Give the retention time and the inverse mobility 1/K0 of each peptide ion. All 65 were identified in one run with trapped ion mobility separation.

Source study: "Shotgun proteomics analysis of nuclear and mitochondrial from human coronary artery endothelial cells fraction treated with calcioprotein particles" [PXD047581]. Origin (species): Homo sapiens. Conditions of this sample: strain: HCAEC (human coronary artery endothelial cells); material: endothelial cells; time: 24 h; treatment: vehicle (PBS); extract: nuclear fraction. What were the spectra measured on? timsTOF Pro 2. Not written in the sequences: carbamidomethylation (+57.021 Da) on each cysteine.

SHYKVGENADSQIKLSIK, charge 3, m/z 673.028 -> 1/K0 0.941, RT 17.0 min
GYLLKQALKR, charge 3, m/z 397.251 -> 1/K0 0.733, RT 12.7 min
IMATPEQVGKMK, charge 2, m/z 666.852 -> 1/K0 1.011, RT 15.3 min
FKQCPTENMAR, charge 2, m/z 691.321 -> 1/K0 0.987, RT 9.3 min
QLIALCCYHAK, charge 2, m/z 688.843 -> 1/K0 1.000, RT 20.9 min
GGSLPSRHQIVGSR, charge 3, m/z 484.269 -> 1/K0 0.820, RT 9.1 min
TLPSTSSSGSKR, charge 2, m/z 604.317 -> 1/K0 0.942, RT 7.4 min
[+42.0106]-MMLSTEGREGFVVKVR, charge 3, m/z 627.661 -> 1/K0 0.905, RT 37.2 min
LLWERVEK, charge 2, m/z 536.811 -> 1/K0 0.896, RT 19.4 min
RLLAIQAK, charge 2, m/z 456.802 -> 1/K0 0.844, RT 12.9 min
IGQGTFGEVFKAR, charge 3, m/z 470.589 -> 1/K0 0.787, RT 25.4 min
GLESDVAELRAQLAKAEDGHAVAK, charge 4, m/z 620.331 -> 1/K0 0.883, RT 37.3 min
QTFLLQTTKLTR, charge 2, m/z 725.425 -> 1/K0 1.038, RT 26.5 min
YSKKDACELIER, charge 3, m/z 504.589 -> 1/K0 0.817, RT 12.2 min
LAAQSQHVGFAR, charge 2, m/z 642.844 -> 1/K0 0.981, RT 11.5 min
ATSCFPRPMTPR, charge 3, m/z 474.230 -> 1/K0 0.782, RT 16.0 min
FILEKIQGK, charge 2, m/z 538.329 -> 1/K0 0.890, RT 21.1 min
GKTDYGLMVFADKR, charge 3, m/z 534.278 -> 1/K0 0.833, RT 24.5 min
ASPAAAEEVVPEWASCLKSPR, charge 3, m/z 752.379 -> 1/K0 1.010, RT 36.5 min
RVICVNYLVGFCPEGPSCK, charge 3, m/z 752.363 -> 1/K0 0.897, RT 37.2 min
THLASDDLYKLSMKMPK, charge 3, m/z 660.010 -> 1/K0 0.916, RT 27.6 min
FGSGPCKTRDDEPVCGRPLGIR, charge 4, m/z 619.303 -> 1/K0 0.900, RT 16.2 min
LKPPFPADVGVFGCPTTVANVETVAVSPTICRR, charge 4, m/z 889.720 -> 1/K0 1.071, RT 45.9 min
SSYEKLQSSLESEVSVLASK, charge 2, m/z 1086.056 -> 1/K0 1.259, RT 41.3 min
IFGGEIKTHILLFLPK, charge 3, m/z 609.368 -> 1/K0 0.869, RT 44.1 min
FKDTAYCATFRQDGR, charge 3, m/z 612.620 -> 1/K0 0.891, RT 13.8 min
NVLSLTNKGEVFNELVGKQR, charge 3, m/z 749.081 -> 1/K0 1.038, RT 35.0 min
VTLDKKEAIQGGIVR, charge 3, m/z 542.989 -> 1/K0 0.864, RT 16.2 min
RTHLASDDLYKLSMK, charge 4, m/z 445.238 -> 1/K0 0.803, RT 19.3 min
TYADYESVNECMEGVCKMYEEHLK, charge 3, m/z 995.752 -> 1/K0 1.044, RT 38.8 min
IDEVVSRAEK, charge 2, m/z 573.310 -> 1/K0 0.932, RT 9.6 min
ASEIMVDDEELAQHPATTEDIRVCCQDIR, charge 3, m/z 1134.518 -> 1/K0 1.152, RT 32.7 min
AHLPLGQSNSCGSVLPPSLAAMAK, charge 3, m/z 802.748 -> 1/K0 0.966, RT 39.2 min
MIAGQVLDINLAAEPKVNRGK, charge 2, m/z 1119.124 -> 1/K0 1.266, RT 33.7 min
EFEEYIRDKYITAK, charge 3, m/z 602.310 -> 1/K0 0.843, RT 25.2 min
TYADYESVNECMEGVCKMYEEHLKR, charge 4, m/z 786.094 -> 1/K0 0.961, RT 36.3 min
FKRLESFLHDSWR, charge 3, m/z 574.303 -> 1/K0 0.830, RT 26.2 min
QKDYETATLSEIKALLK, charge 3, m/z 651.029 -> 1/K0 0.956, RT 42.1 min
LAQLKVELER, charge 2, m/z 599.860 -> 1/K0 0.953, RT 21.8 min
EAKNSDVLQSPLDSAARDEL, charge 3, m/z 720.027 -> 1/K0 0.867, RT 32.6 min
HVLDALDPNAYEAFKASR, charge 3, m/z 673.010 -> 1/K0 0.953, RT 33.8 min
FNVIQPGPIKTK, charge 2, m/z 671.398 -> 1/K0 0.964, RT 22.7 min
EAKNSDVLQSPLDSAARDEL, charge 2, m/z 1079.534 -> 1/K0 1.206, RT 32.7 min
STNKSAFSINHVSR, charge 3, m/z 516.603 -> 1/K0 0.835, RT 10.1 min
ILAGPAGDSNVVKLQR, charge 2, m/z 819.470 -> 1/K0 1.135, RT 22.9 min
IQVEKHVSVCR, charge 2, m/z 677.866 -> 1/K0 0.986, RT 9.3 min
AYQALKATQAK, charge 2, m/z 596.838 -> 1/K0 0.945, RT 8.6 min
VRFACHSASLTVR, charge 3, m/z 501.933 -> 1/K0 0.866, RT 13.4 min
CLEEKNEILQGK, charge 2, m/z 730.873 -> 1/K0 1.023, RT 14.1 min
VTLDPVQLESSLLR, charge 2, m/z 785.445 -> 1/K0 1.034, RT 48.1 min
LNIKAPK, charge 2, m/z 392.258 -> 1/K0 0.773, RT 9.8 min
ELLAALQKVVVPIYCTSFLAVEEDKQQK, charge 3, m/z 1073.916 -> 1/K0 1.285, RT 51.1 min
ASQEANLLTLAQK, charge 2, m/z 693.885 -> 1/K0 0.980, RT 29.1 min
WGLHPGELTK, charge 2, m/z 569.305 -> 1/K0 0.888, RT 20.5 min
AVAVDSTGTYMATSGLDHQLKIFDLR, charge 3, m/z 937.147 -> 1/K0 1.091, RT 43.9 min
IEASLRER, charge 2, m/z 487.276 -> 1/K0 0.861, RT 9.0 min
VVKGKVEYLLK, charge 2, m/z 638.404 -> 1/K0 1.010, RT 13.6 min
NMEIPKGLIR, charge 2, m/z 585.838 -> 1/K0 0.906, RT 25.6 min
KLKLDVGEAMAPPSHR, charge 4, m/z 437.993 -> 1/K0 0.783, RT 18.0 min
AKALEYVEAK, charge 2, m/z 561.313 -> 1/K0 0.901, RT 11.8 min
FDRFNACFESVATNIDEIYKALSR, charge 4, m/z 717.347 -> 1/K0 0.877, RT 51.4 min
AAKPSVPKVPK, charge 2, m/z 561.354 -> 1/K0 0.886, RT 9.4 min
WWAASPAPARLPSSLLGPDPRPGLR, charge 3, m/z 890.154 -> 1/K0 1.052, RT 41.8 min
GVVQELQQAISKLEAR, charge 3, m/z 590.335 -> 1/K0 0.853, RT 49.2 min
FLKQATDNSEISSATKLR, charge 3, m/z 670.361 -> 1/K0 0.959, RT 19.2 min